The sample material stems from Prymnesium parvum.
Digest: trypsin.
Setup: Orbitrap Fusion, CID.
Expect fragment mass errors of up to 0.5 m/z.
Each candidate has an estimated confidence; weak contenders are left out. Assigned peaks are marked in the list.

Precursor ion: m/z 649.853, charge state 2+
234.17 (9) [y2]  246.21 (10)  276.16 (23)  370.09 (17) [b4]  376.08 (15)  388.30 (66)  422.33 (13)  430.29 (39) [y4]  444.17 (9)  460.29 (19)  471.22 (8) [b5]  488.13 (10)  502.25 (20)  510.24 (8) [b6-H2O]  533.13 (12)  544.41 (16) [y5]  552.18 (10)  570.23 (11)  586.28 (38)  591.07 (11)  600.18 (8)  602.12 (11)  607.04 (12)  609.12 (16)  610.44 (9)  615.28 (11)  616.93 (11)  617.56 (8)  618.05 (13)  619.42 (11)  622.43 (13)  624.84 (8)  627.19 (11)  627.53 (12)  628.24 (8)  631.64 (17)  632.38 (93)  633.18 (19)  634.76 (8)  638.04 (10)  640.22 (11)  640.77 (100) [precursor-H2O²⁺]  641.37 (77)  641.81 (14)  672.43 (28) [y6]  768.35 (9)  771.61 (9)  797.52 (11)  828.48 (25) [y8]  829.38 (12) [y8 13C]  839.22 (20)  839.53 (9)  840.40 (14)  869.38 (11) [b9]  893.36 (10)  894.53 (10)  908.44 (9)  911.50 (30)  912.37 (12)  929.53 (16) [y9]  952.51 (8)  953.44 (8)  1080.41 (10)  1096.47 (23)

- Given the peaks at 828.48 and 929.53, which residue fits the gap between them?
  Spacing 101.05 -> threonine (T), residue mass 101.05.

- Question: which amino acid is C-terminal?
  That is lysine (K).

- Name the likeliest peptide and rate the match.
  GQLATGVQNPVSK, almost certain

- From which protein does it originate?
  SHSP domain-containing protein (AB1Y20_007449, A0AB34IV21), residues 42 to 54.

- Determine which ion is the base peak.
  m/z 640.77 corresponds to precursor-H2O²⁺, i.e. the whole peptide after loss of water.

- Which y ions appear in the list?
  y2, y4, y5, y6, y8 and y9.